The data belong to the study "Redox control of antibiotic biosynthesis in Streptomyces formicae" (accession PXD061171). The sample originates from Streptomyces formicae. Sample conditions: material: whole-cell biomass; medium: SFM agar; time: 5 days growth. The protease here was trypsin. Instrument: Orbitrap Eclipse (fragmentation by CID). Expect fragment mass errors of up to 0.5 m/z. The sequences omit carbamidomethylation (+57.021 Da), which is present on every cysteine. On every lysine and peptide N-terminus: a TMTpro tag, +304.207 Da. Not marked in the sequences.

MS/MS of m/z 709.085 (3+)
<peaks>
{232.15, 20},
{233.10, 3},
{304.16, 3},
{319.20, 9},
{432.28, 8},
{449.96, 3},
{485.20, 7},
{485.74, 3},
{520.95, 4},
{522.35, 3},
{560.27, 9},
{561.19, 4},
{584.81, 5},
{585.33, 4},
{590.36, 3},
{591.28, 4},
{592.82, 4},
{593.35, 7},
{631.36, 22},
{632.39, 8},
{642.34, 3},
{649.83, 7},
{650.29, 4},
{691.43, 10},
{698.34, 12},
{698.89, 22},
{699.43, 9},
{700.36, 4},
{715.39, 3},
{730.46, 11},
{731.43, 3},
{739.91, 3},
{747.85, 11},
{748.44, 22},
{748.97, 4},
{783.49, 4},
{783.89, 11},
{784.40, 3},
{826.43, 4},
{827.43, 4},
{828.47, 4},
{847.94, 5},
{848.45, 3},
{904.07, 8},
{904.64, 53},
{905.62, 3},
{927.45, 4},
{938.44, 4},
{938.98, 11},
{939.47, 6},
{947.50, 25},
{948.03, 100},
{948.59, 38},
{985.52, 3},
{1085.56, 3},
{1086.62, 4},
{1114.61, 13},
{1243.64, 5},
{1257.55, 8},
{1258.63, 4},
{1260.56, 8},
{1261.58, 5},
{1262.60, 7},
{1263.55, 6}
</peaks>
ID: LNVPGLAAGANLVAQISGR - probable
Chemical formula: C87[13C]7H162N26[15N]2O27
Calculated monoisotopic mass: 2124.2340 Da
Matched intensity: 41%
Bonds covered: 8 of 18
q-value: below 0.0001
Protein: Viral protein TPX (KY5_3329c, A0A291QA24)
Residues: 415-433
Taxon: Streptomyces formicae
Assignments: 232.15 (y2); 319.20 (y3); 432.28 (y4); 560.27 (y5); 561.19 (y5 iso1); 584.81 (b10^2); 631.36 (y6); 632.39 (y6 iso1); 698.89 (b12^2); 730.46 (y7); 731.43 (y7 iso1); 747.85 (y16^2 or b13^2); 783.89 (b14^2); 904.07 (b16^2); 948.03 (b17^2); 1085.56 (y11)